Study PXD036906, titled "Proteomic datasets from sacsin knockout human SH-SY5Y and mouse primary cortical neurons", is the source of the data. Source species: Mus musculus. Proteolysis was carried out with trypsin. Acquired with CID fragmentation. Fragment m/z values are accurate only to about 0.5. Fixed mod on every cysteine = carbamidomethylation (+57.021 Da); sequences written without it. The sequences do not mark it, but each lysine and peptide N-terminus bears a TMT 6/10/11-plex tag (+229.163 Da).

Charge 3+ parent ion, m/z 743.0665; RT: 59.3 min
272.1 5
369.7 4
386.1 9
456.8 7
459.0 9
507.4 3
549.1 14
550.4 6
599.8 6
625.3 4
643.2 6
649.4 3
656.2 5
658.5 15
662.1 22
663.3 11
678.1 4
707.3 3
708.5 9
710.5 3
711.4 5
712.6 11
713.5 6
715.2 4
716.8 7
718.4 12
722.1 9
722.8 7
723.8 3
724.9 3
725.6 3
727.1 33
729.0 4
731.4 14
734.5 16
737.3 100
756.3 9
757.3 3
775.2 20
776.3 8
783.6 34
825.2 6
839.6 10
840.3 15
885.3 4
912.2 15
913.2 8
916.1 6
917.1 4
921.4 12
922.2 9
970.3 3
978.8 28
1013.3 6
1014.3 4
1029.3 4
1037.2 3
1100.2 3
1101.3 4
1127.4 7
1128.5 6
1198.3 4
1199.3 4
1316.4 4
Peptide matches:
1. AASPSICIANTHLLYNPR | 99%
Chemical formula: C95[13C]4H160N27[15N]O28S
Calculated monoisotopic mass: 2226.1782 Da
Error: -0.2 ppm
Matched intensity: 52%
Backbone bonds with an ion: 13 of 17
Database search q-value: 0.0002
Organism: Mus musculus
Stretches of unproven order: A1-S3, P4-S5, P17-R18
Assigned peaks: {"y2": 272.1, "y3": 386.1, "b3": 459.0, "y4": 549.1, "y10++": 599.8, "b5": 643.2, "y11++": 656.2, "b11++": 658.5, "y5": 662.1, "y5 M+1": 663.3, "b12++": 727.1, "b6": 756.3, "y6": 775.2, "y6 M+1": 776.3, "b13++": 783.6, "b14++": 840.3, "y7": 912.2, "y7 M+1": 913.2, "b7": 916.1, "b7 M+1": 917.1, "b15++": 921.4, "b16++": 978.8, "y8": 1013.3, "y8 M+1": 1014.3, "b8": 1029.3, "y9": 1127.4, "y9 M+1": 1128.5, "y10": 1198.3}